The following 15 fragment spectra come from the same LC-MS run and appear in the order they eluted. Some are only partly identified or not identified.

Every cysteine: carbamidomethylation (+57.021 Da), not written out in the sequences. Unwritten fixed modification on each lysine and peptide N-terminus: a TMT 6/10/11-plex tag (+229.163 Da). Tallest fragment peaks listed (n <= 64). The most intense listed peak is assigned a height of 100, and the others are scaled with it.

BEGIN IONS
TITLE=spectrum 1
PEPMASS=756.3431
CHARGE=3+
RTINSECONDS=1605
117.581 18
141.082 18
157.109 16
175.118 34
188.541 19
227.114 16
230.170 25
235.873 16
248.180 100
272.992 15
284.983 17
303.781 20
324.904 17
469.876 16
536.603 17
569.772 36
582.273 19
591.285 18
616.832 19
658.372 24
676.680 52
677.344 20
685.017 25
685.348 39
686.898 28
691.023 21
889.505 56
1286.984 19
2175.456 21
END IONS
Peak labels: -
Leading candidate: none found

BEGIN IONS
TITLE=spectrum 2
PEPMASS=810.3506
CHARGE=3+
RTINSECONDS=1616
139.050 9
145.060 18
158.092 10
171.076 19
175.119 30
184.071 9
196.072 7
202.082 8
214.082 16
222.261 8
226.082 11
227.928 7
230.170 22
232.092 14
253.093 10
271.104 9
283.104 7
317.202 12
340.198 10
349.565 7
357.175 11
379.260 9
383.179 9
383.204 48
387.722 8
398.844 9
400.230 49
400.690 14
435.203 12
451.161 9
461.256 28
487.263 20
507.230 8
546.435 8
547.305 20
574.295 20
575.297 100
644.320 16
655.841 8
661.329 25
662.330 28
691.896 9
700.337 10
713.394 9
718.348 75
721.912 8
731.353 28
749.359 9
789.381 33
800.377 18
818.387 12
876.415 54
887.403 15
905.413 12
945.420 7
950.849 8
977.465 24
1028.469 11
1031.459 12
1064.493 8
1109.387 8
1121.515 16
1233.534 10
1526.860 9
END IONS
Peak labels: -
Leading candidate: no confident match

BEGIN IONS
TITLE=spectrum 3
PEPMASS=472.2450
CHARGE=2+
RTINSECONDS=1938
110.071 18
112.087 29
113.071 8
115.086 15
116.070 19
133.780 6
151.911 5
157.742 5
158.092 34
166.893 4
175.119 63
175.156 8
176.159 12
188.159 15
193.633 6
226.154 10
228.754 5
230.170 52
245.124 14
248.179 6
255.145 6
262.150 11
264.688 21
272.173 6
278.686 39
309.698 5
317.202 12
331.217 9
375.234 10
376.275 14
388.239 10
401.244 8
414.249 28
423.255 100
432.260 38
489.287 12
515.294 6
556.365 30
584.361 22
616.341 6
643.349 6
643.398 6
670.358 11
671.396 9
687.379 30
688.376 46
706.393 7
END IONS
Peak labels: -
Leading candidate: no reliable match

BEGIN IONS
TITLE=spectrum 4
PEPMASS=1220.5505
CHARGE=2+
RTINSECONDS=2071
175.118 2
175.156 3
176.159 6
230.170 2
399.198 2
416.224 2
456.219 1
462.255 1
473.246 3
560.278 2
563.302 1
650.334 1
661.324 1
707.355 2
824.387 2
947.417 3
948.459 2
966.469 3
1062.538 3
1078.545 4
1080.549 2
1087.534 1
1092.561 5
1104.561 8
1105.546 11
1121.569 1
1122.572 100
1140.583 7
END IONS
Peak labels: -
Leading candidate: none found

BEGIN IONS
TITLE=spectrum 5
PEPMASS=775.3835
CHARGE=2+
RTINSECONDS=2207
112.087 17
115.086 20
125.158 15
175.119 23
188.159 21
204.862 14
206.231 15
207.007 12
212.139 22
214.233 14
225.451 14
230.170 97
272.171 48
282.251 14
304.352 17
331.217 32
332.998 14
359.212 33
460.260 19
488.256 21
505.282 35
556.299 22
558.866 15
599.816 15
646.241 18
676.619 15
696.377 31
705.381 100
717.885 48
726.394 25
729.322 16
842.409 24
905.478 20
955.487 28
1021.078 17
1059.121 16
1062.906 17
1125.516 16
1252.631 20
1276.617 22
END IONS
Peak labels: -
Leading candidate: none found

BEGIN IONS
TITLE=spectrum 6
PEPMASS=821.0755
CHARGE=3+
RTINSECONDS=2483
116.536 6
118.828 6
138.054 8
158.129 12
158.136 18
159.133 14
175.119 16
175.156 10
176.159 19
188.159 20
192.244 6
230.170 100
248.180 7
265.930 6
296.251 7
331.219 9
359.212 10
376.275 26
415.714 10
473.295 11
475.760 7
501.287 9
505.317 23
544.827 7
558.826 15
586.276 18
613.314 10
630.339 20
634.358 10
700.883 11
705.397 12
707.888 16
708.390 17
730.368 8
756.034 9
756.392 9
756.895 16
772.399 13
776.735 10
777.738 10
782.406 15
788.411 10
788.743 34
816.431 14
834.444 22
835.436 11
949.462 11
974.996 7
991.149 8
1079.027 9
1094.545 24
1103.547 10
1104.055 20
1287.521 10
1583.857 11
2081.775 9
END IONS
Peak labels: -
Leading candidate: unidentified

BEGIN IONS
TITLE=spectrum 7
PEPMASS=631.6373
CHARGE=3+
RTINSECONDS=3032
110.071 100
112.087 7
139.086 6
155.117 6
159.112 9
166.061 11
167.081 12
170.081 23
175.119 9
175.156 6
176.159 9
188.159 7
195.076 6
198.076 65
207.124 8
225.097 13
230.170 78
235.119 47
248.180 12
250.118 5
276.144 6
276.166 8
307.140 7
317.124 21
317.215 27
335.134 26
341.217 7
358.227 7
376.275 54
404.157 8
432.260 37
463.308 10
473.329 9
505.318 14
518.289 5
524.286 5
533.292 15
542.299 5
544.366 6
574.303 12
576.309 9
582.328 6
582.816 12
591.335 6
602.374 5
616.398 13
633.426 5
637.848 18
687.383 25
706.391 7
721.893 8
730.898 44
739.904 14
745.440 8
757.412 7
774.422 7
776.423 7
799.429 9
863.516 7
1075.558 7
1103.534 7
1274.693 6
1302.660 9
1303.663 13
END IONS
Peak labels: -
Leading candidate: not identified

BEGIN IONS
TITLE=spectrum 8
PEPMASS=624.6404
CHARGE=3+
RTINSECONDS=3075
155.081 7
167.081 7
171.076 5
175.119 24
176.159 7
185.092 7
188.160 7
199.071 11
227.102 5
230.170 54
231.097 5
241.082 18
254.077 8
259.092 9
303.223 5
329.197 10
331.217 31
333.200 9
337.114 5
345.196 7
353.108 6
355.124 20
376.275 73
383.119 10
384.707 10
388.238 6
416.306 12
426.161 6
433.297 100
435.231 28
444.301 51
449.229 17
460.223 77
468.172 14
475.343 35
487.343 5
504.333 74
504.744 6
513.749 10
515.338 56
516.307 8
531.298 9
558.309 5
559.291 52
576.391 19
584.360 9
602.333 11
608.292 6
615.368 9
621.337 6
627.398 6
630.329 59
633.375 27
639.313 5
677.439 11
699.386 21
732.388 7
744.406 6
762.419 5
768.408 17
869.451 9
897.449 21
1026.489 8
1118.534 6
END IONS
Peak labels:
mz,ion
376.275,y_1
475.343,y_2
576.391,y_3
677.439,y_4
345.196,b_1
460.223,b_2
559.291,b_3
630.329,b_4
531.298,a_3
602.333,a_4
230.170,intact tag
Leading candidate: DDVAPES[Phospho]GDTTVK (confidence 0.90)
Formula: C70[13C]8H129N16[15N]2O32P
Intensity explained: 34%
From protein: Ribosomal L1 domain-containing protein 1 (RSL1D1, O76021)
Species: Homo sapiens
Stretches of unproven order: P5-D9

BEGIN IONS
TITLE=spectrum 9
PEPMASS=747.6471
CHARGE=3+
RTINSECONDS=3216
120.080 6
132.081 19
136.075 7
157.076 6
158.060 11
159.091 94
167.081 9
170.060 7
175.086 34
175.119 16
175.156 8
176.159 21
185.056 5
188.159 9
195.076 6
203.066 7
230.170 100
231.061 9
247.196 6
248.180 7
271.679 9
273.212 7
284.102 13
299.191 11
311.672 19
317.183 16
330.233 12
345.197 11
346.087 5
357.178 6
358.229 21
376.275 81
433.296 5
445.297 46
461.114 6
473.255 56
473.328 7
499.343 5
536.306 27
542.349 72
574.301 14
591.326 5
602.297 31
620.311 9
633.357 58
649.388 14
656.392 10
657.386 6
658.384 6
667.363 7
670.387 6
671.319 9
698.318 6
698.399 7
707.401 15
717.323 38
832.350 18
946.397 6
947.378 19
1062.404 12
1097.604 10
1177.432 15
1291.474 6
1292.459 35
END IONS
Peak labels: -
Leading candidate: no peptide assigned

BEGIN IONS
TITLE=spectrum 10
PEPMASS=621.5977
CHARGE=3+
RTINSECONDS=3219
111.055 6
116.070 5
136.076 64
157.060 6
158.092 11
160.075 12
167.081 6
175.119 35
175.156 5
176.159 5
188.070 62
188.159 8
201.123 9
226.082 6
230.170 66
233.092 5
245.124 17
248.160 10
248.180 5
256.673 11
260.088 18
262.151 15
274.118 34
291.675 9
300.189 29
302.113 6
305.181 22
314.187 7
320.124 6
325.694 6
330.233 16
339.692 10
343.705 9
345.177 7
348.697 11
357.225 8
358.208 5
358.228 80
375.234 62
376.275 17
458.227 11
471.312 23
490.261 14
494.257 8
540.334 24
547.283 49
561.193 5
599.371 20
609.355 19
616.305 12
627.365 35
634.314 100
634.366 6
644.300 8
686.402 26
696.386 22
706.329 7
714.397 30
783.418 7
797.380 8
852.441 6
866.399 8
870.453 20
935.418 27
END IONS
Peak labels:
mz,ion
175.119,y_1
262.151,y_2
375.234,y_3
490.261,y_4
547.283,y_5
634.314,y_6
797.380,y_7
358.228,b_1
471.312,b_2
158.092,y_1-17
245.124,y_2-17
357.225,y_3-18
358.208,y_3-17
616.305,y_6-18
866.399,y_8-98
540.334,b_3-98
627.365,b_4-98
714.397,b_5-98
330.233,a_1
201.123,IS internal
260.088,SGD internal
136.076,imm Y
230.170,intact tag
Leading candidate: QLS[Phospho]SSSS[Phospho]YSGDISR (confidence 0.65); or QLS[Phospho]SSS[Phospho]SYSGDISR (confidence 0.20); or QLSS[Phospho]SSS[Phospho]YSGDISR (confidence 0.10)
These differ only in where the modification sits.
From protein: Multidrug resistance-associated protein 1 (ABCC1, P33527)
Species: Homo sapiens

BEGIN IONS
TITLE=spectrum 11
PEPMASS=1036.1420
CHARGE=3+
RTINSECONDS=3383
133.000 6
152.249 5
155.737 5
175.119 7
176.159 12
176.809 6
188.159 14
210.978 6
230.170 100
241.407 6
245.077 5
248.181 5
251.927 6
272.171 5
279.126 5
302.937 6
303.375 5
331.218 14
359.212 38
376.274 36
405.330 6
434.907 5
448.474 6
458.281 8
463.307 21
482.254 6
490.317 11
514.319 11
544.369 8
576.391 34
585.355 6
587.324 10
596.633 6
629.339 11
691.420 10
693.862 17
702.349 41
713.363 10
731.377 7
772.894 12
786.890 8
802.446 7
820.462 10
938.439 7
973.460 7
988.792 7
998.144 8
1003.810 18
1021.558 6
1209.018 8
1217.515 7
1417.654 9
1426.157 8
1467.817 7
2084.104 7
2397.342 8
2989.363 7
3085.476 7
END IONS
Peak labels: -
Leading candidate: unassigned

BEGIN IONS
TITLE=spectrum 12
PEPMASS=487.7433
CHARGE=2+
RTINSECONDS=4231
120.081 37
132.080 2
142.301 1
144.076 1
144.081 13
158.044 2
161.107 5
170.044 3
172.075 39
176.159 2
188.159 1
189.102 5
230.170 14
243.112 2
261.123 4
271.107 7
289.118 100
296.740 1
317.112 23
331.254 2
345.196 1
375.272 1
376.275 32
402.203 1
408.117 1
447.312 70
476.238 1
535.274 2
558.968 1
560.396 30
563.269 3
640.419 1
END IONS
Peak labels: -
Leading candidate: not identified

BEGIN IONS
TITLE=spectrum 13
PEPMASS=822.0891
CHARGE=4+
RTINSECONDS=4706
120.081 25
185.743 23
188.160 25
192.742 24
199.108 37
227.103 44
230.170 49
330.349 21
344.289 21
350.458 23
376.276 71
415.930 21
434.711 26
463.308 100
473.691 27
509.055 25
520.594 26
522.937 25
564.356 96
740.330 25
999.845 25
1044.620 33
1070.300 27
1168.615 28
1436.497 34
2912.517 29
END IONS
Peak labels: -
Leading candidate: no peptide assigned

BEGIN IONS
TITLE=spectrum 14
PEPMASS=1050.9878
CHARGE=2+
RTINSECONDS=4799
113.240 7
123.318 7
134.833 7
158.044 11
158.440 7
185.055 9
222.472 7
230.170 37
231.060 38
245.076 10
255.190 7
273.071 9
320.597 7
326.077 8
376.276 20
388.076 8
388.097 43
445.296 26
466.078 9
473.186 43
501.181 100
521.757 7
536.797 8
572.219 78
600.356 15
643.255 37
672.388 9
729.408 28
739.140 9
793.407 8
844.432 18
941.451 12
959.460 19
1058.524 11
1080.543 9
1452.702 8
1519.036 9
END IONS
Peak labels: -
Leading candidate: not identified

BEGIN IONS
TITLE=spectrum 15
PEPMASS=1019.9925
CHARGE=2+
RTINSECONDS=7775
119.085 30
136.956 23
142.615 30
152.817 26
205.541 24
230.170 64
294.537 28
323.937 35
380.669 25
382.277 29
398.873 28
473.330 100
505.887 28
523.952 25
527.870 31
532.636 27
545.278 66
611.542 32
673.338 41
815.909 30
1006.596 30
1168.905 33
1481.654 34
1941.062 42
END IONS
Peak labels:
mz,ion
473.330,y_2
545.278,b_3
673.338,b_5
230.170,intact tag
Leading candidate: AEDGATPSPSNET[Phospho]PK (confidence 0.35); or AEDGAT[Phospho]PSPSNETPK (confidence 0.20)
These differ only in where the modification sits.

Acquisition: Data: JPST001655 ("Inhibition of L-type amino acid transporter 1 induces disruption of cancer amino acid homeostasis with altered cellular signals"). Sample from Homo sapiens. Experimental condition: material: biliary tract cancer cells; strain: KKU-100; time: 30 min; extract: Fe(III)-IMAC phosphopeptide enrichment. The proteins were cleaved with trypsin. The mass spectrometer was Q Exactive.